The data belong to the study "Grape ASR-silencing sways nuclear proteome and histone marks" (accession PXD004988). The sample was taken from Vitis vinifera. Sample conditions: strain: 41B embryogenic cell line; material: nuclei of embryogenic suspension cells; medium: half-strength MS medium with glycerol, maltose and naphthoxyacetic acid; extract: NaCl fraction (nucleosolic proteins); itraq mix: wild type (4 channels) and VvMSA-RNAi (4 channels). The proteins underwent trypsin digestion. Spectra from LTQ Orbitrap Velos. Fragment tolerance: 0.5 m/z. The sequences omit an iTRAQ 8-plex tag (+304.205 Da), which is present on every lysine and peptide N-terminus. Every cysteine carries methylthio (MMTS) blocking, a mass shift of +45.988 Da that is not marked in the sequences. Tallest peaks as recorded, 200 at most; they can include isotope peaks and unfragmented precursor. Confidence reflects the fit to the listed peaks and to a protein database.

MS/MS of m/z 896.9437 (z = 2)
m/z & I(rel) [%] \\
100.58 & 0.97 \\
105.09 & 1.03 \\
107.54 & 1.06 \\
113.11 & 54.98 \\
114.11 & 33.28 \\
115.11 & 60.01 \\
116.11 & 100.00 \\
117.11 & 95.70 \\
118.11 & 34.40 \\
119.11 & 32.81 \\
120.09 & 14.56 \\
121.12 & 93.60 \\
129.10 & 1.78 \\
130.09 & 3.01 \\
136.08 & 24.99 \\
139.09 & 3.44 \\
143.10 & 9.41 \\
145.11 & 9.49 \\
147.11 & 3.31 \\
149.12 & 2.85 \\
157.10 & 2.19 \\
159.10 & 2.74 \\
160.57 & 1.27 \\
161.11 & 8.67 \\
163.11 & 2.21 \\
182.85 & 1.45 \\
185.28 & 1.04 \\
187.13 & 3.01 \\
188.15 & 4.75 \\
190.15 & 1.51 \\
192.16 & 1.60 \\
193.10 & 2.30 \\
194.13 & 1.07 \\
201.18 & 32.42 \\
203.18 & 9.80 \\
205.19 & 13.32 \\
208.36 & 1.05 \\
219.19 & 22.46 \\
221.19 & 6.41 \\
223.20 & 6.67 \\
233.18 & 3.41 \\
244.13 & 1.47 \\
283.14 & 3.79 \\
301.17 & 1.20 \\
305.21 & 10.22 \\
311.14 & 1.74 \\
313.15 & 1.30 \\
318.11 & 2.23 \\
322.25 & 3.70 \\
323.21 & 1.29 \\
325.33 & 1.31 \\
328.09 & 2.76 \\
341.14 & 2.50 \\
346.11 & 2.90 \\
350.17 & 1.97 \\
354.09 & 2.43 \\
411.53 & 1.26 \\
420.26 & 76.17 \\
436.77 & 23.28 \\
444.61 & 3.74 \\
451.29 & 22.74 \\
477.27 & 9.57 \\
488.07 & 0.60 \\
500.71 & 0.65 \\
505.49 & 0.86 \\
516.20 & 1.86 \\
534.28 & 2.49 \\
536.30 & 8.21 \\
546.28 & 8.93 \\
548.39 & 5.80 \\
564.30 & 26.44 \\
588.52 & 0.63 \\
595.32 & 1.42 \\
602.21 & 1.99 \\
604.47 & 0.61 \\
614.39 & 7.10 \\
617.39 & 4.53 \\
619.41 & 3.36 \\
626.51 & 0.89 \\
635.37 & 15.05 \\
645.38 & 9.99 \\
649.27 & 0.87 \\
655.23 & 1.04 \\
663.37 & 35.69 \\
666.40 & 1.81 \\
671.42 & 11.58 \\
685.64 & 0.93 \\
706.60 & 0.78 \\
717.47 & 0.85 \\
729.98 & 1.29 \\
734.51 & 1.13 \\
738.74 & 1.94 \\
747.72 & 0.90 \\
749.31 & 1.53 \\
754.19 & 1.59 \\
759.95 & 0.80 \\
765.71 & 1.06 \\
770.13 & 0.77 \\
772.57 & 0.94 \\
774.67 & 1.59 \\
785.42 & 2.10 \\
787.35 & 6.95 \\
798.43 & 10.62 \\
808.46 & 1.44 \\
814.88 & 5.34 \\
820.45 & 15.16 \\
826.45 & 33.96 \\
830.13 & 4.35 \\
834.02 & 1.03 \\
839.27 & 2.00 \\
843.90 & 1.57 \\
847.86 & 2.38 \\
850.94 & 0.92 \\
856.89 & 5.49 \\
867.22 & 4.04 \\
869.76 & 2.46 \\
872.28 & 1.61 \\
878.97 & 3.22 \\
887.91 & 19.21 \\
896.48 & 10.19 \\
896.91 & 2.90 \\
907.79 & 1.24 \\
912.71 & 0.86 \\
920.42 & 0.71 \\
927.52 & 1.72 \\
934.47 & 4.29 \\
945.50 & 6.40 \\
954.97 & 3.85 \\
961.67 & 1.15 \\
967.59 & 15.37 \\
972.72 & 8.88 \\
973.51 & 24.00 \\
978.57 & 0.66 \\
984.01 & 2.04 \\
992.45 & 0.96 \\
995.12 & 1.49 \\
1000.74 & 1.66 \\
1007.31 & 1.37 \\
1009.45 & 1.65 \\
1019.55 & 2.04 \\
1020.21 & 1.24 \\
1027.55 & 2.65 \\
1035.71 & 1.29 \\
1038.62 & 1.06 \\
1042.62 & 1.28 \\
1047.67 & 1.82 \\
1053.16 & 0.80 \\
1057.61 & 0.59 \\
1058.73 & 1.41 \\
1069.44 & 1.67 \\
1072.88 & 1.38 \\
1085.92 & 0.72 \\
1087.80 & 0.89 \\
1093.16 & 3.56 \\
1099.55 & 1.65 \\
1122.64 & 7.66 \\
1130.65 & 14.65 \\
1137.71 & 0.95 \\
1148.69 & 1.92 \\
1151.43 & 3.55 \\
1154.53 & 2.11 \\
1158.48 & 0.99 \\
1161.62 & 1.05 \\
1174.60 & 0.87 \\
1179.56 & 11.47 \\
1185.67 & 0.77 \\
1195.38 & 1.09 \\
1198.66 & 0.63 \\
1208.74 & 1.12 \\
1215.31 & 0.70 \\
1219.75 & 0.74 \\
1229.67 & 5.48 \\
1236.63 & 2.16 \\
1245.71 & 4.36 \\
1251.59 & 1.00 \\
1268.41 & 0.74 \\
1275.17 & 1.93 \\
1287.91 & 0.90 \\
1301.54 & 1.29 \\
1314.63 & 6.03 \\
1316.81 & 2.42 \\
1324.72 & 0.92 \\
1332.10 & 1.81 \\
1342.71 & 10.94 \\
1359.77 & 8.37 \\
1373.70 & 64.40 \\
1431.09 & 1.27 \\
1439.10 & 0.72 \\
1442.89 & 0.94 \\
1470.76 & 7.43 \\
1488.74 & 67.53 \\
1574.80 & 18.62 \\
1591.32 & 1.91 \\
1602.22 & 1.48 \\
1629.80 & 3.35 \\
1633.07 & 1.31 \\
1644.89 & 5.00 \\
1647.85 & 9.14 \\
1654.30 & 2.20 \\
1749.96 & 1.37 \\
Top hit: N[Deamidated]GSVYFCGYK (prob. 99%)
Calculated monoisotopic mass: 1791.8785 Da; Precursor error: -3.2 ppm; Matched intensity: 32%; Bond coverage: 9 of 9; Precursor neutral mass: 1791.873 Da; Stretches of unproven order: none
Annotation: 451.29 (y1) | 614.39 (y2) | 671.42 (y3) | 820.45 (y4) | 967.59 (y5) | 1130.65 (y6) | 1229.67 (y7) | 1373.70 (y9) | 420.26 (b1) | 477.27 (b2) | 564.30 (b3) | 663.37 (b4) | 826.45 (b5) | 973.51 (b6) | 1122.64 (b7) | 1179.56 (b8) | 1342.71 (b9) | 546.28 (b3-H2O) | 645.38 (b4-H2O) | 536.30 (a3) | 635.37 (a4) | 798.43 (a5) | 945.50 (a6) | 1314.63 (a9) | 887.91 (prec-H2O++) | 136.08 (immonium Y)